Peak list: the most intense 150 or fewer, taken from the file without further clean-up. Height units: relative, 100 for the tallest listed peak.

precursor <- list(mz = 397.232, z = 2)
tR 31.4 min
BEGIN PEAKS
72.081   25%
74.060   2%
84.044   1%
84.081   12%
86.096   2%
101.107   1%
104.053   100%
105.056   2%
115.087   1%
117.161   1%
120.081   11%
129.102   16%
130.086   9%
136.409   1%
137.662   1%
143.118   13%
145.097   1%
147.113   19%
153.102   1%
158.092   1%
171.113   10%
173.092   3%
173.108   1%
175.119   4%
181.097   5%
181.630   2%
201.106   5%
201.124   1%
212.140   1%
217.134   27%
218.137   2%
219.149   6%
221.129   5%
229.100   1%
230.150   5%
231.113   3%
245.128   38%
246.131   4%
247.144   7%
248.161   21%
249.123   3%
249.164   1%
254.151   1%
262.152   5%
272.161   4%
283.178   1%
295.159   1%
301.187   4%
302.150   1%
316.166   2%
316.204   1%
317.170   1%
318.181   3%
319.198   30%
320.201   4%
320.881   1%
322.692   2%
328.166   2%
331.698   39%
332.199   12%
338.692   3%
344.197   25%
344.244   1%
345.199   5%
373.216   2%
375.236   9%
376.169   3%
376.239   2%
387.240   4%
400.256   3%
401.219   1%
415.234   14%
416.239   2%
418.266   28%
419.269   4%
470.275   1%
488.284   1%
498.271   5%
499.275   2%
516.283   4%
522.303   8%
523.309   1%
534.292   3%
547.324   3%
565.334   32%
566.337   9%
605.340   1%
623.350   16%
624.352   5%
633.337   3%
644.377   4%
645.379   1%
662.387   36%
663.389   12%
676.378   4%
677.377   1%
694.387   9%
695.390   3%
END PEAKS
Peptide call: VATFLSR
Confidence: almost certain
Close rivals: none found
Modifications: none; Molecular formula: C36H60N10O10; Cleavages seen: 6 of 6; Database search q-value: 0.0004; Precursor neutral mass: 792.449 Da; Order taken from the database: none
Annotation: 72.081 imm V; 74.060 imm T; 86.096 imm L/I; 120.081 imm F; 143.118 a2; 153.102 b2-H2O; 158.092 y1-NH3; 171.113 b2; 175.119 y1; 254.151 b3-H2O; 262.152 y2; 272.161 b3; 338.692 y6-H2O 2+; 375.236 y3; 376.239 y3 isotope; 401.219 b4-H2O; 522.303 y4; 523.309 y4 isotope; 605.340 y5-H2O; 623.350 y5; 624.352 y5 isotope; 676.378 y6-H2O; 677.377 y6-H2O isotope; 694.387 y6; 695.390 y6 isotope
Apparently also in the isolation window: MPFVATK, charge 2, m/z 397.22; its peaks: 147.113 y1; 229.100 b2; 248.161 y2; 319.198 y3; 376.169 b3; 418.266 y4; 565.334 y5; 662.387 y6

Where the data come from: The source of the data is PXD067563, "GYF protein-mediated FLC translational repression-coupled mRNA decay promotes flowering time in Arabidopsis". Species of origin: Arabidopsis thaliana. Recorded for this sample: material: seedlings; time: 1 week old; genotype: wild type; treatment: GFP-Trap pull-down; extract: GFP-Trap immunoprecipitate, on-bead digest. Digestion protease: trypsin. Instrument: Orbitrap Eclipse; fragmentation: HCD.